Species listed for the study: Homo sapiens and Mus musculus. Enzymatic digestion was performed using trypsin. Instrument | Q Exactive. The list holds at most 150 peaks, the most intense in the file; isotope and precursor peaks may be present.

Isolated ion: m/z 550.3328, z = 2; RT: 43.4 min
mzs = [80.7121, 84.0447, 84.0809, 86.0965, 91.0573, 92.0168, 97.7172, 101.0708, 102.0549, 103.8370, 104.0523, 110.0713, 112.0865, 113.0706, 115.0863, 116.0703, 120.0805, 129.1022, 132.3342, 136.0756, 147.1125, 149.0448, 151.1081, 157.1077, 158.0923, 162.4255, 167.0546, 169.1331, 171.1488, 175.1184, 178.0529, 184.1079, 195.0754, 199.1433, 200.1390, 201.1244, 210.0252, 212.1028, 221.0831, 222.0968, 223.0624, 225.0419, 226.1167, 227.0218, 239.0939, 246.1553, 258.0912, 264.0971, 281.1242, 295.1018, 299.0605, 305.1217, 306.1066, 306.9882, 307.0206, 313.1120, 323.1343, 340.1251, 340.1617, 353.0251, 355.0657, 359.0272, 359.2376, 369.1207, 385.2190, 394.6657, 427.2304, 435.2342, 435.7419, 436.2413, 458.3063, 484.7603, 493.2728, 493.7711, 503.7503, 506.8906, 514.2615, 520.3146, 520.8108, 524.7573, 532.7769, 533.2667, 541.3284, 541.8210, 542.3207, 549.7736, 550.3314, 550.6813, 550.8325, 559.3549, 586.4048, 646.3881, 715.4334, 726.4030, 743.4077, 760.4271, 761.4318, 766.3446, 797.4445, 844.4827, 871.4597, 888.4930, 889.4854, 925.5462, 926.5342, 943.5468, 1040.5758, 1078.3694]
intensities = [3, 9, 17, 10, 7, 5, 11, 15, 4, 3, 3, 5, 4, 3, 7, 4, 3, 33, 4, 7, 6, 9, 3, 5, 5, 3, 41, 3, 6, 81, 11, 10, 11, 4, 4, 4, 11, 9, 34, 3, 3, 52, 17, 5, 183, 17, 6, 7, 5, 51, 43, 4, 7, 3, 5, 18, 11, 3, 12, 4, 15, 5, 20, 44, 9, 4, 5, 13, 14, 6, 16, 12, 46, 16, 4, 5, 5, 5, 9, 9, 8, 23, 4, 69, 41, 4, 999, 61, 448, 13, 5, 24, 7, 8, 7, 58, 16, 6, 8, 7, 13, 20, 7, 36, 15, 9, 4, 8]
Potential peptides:
- RVEELVAKR - very strong, 99%
PTMs: none; Molecular formula: C47H86N16O14; Calculated monoisotopic mass: 1098.6509 Da; Precursor error: +0.1 ppm; Share of listed intensity explained: 59%; Bond coverage: 7 of 8
What each peak is: {"550.3314": "p++", "550.8325": "p++ isotope", "175.1184": "y(1)", "541.8210": "p-NH3++", "542.3207": "p-NH3++ isotope", "925.5462": "b(8)", "84.0809": "imm. K-NH3", "926.5342": "y(8)-NH3", "86.0965": "imm. L/I", "385.2190": "b(3)", "84.0447": "imm. E-H2O", "943.5468": "y(8)", "797.4445": "b(7)", "726.4030": "b(6)", "715.4334": "y(6)", "844.4827": "y(7)", "157.1077": "y(1)-H2O", "586.4048": "y(5)", "158.0923": "y(1)-NH3", "514.2615": "b(4)", "112.0865": "imm. R-NH3", "541.3284": "p-H2O++", "102.0549": "imm. E"}